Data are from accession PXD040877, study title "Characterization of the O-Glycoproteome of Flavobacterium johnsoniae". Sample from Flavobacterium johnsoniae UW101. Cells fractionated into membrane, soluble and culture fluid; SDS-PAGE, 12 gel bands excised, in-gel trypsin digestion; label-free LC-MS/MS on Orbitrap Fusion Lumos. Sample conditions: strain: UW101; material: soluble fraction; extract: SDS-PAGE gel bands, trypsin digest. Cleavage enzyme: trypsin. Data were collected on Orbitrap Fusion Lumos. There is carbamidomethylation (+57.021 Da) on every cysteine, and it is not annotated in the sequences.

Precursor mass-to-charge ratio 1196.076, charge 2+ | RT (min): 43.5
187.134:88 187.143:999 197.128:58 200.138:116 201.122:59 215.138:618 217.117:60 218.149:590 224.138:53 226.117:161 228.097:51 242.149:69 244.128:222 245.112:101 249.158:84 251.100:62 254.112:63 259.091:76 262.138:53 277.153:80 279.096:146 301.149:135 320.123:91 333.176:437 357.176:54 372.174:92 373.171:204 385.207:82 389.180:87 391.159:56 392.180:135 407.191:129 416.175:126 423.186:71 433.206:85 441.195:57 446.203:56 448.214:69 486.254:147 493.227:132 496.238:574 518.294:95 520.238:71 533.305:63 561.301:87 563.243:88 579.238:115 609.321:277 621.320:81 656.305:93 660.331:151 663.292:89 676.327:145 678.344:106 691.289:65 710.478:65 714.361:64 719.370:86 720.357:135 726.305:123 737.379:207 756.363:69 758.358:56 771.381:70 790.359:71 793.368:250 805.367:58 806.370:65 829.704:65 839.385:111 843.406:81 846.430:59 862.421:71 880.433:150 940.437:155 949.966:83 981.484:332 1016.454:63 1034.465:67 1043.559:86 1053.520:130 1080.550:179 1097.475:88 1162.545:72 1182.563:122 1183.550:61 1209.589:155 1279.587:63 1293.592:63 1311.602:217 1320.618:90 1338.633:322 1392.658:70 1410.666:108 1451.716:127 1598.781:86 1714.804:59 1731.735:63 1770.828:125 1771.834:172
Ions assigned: 218.149 (y2) | 333.176 (y3) | 496.238 (y4) | 609.321 (y5) | 737.379 (y6) | 880.433 (y7) | 981.484 (y8) | 1080.550 (y9) | 1209.589 (y10) | 1338.633 (y11) | 1451.716 (y12) | 1598.781 (y13) | 1770.828 (y15) | 949.966 (y16++) | 215.138 (b2) | 493.227 (b4) | 621.320 (b5) | 678.344 (b6) | 793.368 (b7) | 940.437 (b8) | 1053.520 (b9) | 1182.563 (b10) | 1311.602 (b11) | 656.305 (b11++) | 1410.666 (b12) | 756.363 (b13++) | 200.138 (y2-H2O) | 201.122 (y2-NH3) | 719.370 (y6-H2O) | 720.357 (y6-NH3) | 862.421 (y7-H2O) | 1320.618 (y11-H2O) | 197.128 (b2-H2O) | 660.331 (b6-H2O) | 1293.592 (b11-H2O) | 1392.658 (b12-H2O) | 187.143 (a2) | 217.117 (int TE[+14.0157]-CO) | 242.149 (int QL) | 244.128 (int DK) | 245.112 (int TE[+14.0157]) | 249.158 (int LY-CO) | 251.100 (int YD-CO) | 259.091 (int EE) | 277.153 (int LY) | 279.096 (int YD) | 301.149 (int DKG) | 320.123 (int GDF) | 372.174 (int IEE) | 373.171 (int TE[+14.0157]Q) | 385.207 (int E[+14.0157]QL) | 392.180 (int LYD) | 407.191 (int YDK) | 416.175 (int DKGD) | 433.206 (int GDFI) | 448.214 (int KGDF) | 486.254 (int TE[+14.0157]QL) | 520.238 (int QLYD) | 1771.834 (y15 M+1)
Proposed peptide: TLYDKGDFIEEVTE[+14.0157]QLYDAK
Conf.: 90%
Runners-up: none found
Modified residues: methylation on E14 | Elemental formula: C108H163N23O38 | Matched intensity: 76% | From protein: Methionine--tRNA ligase (metG, A5FLM7) | Position in protein: 114-133 | Residues the ladder does not order: T1-L2, Y3-D4, A19-K20